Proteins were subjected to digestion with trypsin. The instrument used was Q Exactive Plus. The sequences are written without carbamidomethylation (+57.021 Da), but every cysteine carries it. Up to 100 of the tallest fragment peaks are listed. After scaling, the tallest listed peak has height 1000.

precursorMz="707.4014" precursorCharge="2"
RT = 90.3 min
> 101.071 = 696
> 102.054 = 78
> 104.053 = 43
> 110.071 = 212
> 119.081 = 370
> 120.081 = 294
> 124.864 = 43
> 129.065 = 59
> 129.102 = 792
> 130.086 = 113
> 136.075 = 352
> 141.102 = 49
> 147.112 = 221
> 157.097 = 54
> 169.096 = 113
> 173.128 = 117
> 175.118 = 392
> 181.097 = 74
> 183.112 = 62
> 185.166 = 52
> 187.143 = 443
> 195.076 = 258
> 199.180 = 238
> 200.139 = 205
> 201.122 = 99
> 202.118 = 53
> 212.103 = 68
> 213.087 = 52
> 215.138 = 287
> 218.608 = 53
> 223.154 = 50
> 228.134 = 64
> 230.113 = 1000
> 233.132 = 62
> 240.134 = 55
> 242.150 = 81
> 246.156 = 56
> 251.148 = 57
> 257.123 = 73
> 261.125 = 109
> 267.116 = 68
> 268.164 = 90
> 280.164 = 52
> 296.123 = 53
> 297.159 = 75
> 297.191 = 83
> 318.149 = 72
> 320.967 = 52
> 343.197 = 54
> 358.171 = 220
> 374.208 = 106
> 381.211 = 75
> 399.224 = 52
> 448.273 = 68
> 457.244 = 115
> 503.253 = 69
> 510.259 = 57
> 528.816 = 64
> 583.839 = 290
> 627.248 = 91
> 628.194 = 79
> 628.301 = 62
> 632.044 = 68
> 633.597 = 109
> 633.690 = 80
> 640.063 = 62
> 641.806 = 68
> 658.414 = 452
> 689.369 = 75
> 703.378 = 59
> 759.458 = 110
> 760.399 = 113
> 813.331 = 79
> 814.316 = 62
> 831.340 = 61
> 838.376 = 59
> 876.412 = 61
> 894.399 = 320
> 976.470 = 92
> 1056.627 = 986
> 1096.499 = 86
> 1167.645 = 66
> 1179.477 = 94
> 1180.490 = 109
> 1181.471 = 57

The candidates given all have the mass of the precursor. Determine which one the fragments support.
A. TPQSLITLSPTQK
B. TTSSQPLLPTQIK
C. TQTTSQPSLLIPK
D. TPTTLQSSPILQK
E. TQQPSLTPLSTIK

E, TQQPSLTPLSTIK. The matched b and y ions number 1 for A, 1 for B, 2 for C, 1 for D and 8 for E.

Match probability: 0.99
Marked peaks: imm Q 101.071 | y1-H2O 129.102 | y1-NH3 130.086 | y1 147.112 | a2 202.118 | b2-H2O 212.103 | b2-NH3 213.087 | b2 230.113 | b3 358.171 | internal-PSLT 399.224 | y4 448.273 | y10 2+ 528.816 | y11-H2O 2+ 583.839 | y6 658.414 | y7 759.458 | y10 1056.627